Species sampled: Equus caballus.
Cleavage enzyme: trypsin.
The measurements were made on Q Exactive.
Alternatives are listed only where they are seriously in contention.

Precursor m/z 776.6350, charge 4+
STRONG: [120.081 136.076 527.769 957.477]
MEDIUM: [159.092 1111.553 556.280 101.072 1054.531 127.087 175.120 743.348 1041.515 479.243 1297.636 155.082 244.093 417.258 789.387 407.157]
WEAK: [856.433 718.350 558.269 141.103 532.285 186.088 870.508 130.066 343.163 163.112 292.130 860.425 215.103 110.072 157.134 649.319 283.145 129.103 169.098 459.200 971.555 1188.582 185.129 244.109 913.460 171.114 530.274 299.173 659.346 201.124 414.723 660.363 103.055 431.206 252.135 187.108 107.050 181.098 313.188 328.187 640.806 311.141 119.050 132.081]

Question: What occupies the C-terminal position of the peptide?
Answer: Arginine (R).

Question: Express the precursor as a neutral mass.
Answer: 3102.511 Da. Working: subtract the proton mass 1.00728 from the m/z, then multiply by 4.

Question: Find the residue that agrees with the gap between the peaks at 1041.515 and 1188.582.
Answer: For a gap of 147.067, the match is phenylalanine (F), with residue mass 147.068.

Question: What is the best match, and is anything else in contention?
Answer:
1. FSSHVGGALGQFYQDVLWGPPAAADDNKR - 0.99

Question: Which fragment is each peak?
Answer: 120.08 -> imm(F), 136.08 -> imm(Y), 527.77 -> y10++, 957.48 -> y9+, 159.09 -> imm(W), 1111.55 -> y11+, 556.28 -> y11++, 101.07 -> imm(Q), 1054.53 -> y10+, 127.09 -> GP-CO internal, 175.12 -> y1+, 743.35 -> b8+, 1041.52 -> b11+, 479.24 -> y9++, 1297.64 -> y12+, 155.08 -> GP internal, 244.09 -> QD internal, 417.26 -> y3+, 789.39 -> y7+, 407.16 -> YQD internal, 856.43 -> b9+, 718.35 -> y6+, 558.27 -> b5+, 141.10 -> PA-CO internal, 532.29 -> y4+, 186.09 -> GQ internal, 343.16 -> QDV internal, 292.13 -> YQ internal, 860.43 -> y8+, 215.10 -> DV internal, 110.07 -> imm(H), 157.13 -> AL-CO internal, 649.32 -> y12++, 283.15 -> FY-CO internal, 169.10 -> PA internal, 459.20 -> b4+, 1188.58 -> b12+, 185.13 -> AL internal, 244.11 -> WG internal, 913.46 -> b10+, 171.11 -> LG internal, 530.27 -> a5+, 299.17 -> LGQ internal, 431.21 -> a4+, 252.14 -> GPP internal, 187.11 -> DV-CO internal, 328.19 -> DVL internal, 640.81 -> y12-NH3++, 311.14 -> FY internal

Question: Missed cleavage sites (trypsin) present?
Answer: The number of missed sites is 1: after K28.

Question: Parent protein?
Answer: Inter-alpha-trypsin inhibitor heavy chain 4 (ITIH4, A0A3Q2H3F6), residues 921 to 949.

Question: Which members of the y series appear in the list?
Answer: y1, y3, y4, y6, y7, y8, y9, y10, y11 and y12.